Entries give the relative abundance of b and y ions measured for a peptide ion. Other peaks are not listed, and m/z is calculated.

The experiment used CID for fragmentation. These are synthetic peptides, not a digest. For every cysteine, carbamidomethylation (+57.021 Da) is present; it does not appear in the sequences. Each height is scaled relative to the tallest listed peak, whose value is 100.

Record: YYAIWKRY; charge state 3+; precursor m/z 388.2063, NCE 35
182.081 6 y1
327.134 10 b2
338.182 2 y2
418.742 59 y6 2+
466.277 3 y3
491.269 5 b7 2+
500.274 100 y7 2+
652.357 4 y4

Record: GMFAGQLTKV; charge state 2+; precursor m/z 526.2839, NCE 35
189.069 7 b2
246.181 35 y2
336.138 25 b3
347.229 21 y3
407.175 38 b4
432.253 50 y8 2+
460.313 10 y4
464.196 7 b5
467.744 100 b9 2+
497.773 3 y9 2+
588.372 4 y5
592.255 73 b6
645.393 41 y6
705.339 28 b7
716.430 26 y7
806.387 78 b8
863.499 26 y8
934.482 51 b9

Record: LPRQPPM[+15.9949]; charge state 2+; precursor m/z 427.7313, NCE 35
166.053 2 y1
211.144 3 b2
263.106 16 y2
296.682 12 b5 2+
322.663 1 y5 2+
345.208 20 b6 2+
360.159 47 y3
367.245 6 b3
371.189 100 y6 2+
488.217 2 y4
495.304 44 b4
592.357 13 b5
644.318 14 y5
741.371 14 y6

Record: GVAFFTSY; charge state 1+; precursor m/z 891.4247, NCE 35
269.113 6 y2
370.161 5 y3
375.203 8 b4
517.229 22 y4
522.271 40 b5
623.319 66 b6
664.298 34 y5
710.351 100 b7
735.335 26 y6
834.403 14 y7

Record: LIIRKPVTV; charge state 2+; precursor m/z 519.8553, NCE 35
219.134 34 y2
227.175 41 b2
272.179 12 y5 2+
318.202 3 y3
340.259 12 b3
350.229 6 y6 2+
406.771 62 y7 2+
410.792 56 b7 2+
415.255 22 y4
461.316 59 b8 2+
463.313 34 y8 2+
496.361 44 b4
543.350 9 y5
624.456 50 b5
699.451 16 y6
721.508 6 b6
812.535 81 y7
820.577 100 b7
921.624 6 b8
925.619 3 y8

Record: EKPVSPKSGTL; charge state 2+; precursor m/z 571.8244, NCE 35
258.145 3 b2
443.256 28 y9 2+
454.266 5 b4
505.298 5 y5
506.277 3 b10 2+
507.303 6 y10 2+
541.298 3 b5
602.351 14 y6
689.383 15 y7
788.451 2 y8
885.504 100 y9

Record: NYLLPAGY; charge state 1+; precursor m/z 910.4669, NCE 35
278.114 2 b2
310.140 1 y3
391.198 21 b3
407.193 100 y4
504.282 16 b4
520.277 16 y5
601.334 2 b5
633.361 5 y6
672.372 5 b6
729.393 13 b7

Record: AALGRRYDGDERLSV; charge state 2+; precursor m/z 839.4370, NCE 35
474.303 9 y4
538.268 5 b10 2+
603.346 100 y5
625.389 7 b6
680.839 2 b12 2+
683.347 2 y11 2+
711.858 5 y12 2+
768.400 2 y13 2+
775.394 55 y7
780.898 23 b14 2+
788.453 5 b7
803.918 5 y14 2+
903.480 52 b8
960.501 5 b9
1075.528 50 b10
1204.571 2 b11

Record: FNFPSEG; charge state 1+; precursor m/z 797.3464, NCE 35
262.119 1 b2
292.114 3 y3
389.167 100 y4
409.187 4 b3
506.240 2 b4
536.235 61 y5
593.272 4 b5
650.278 1 y6
722.314 46 b6